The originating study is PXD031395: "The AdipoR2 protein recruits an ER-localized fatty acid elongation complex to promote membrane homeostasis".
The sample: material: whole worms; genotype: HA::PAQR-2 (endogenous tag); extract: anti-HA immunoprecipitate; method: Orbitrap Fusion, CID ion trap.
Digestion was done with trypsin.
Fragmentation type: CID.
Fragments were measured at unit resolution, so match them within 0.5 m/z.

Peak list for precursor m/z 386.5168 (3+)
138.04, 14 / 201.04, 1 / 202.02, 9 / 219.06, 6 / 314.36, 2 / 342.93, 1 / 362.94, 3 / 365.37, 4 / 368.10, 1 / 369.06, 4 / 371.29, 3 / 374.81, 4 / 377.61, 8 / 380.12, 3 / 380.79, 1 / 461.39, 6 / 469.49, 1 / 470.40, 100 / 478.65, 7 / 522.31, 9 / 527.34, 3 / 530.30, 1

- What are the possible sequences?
  AM(ox)PTIGHGSDR (firm, 99%)

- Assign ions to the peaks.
  202.02 b2-NH3; 219.06 b2; 371.29 y7(2+); 461.39 y9-H2O(2+); 470.40 y9(2+); 530.30 b5